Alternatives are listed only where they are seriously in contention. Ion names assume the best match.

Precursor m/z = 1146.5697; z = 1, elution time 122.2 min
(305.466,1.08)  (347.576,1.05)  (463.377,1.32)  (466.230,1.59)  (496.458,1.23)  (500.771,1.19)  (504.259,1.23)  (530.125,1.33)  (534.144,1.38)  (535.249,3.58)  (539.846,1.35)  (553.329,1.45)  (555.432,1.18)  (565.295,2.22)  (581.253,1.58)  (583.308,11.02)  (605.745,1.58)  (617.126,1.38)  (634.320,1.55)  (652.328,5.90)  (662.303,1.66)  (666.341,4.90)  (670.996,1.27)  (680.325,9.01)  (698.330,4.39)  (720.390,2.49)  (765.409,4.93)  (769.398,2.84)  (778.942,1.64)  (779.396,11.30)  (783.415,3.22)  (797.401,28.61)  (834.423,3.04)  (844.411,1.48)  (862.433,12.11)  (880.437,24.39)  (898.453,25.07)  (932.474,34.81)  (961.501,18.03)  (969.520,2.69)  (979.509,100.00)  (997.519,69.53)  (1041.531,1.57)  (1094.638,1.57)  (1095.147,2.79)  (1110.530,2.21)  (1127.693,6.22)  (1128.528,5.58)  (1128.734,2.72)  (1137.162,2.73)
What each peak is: [(720.390, "y7"), (932.474, "y9 +PD"), (698.330, "b7"), (797.401, "b8 +V"), (898.453, "b9 +T"), (997.519, "b10 +V"), (680.325, "b7-H2O"), (779.396, "b8-H2O"), (880.437, "b9-H2O"), (979.509, "b10-H2O"), (969.520, "a10"), (583.308, "PDGTLV internal")]
Interpretation: DVPDGTLVTVM
Assignment confidence: firm
Elemental formula: C49H83N11O18S; Monoisotopic mass: 1145.5638 Da; Backbone bonds with an ion: 6 of 10; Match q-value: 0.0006; Species: Homo sapiens

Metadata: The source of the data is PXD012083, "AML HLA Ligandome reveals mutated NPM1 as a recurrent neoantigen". Taxonomy: Homo sapiens. Protease treatment was omitted before the peptides were measured. Fragmentation technique: CID.